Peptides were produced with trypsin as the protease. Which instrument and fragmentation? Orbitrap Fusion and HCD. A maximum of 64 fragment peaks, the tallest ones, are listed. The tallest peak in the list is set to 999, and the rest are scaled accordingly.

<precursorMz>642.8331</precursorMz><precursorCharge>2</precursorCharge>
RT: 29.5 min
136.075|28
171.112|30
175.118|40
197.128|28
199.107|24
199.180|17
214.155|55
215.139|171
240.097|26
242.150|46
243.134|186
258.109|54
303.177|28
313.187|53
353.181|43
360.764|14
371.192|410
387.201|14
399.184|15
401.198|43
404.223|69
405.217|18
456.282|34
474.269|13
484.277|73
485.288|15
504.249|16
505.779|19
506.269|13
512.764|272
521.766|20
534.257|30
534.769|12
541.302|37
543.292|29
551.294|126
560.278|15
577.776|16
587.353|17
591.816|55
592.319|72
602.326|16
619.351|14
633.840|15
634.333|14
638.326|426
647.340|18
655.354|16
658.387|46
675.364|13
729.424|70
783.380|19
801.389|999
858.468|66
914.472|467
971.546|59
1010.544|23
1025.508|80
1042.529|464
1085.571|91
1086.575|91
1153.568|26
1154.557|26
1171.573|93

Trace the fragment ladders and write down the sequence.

Given a precursor m/z of 642.8331 and a charge of 2+, the neutral mass equals 1283.652 Da.

We read the y series from the C-terminus, starting from water plus a proton (19.018):
y1 175.118: +156.100 = R
y2 303.177: +128.059 = Q
y3 404.223: +101.046 = T
y4 551.294: +147.071 = F
y5 638.326: +87.032 = S
y6 801.389: +163.063 = Y
y7 914.472: +113.083 = L/I
y8 1042.529: +128.057 = Q
y9 1171.573: +129.044 = E
Gap between the last y ion and the whole peptide (MH+): 113.09 = L/I

b ladder, starting at 1.007 for a proton, read from the N-terminus:
b2 243.134: +242.127 = a mass that would fit E + L/I, or K + N
b3 371.192: +128.058 = Q
b4 484.277: +113.085 = L/I
b5 647.340: +163.063 = Y

IEQIYSFTQR is the matched peptide, and its calculated mass is 1283.651 Da. Note that the steps do not separate L from I.

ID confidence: 99%
Peak assignments:
y6	801.389
y7	914.472
y8	1042.529
y5	638.326
b3	371.192
y8-H2O^2	512.764
b2	243.134
a2	215.139
y4	551.294
y9	1171.573
y8-NH3	1025.508
b4	484.277
y3	404.223
int. QI-CO	214.155
int. EQ	258.109
int. QI	242.150
b3-H2O	353.181
y6^2	401.198
y1	175.118
a4	456.282
int. EQIY	534.257
y2	303.177
imm(Y)	136.075
y9-H2O	1153.568
int. EQ-H2O	240.097
y9-NH3	1154.557
y8^2	521.766
y6-H2O	783.380
b5	647.340
y9-NH3^2	577.776
y3-NH3	387.201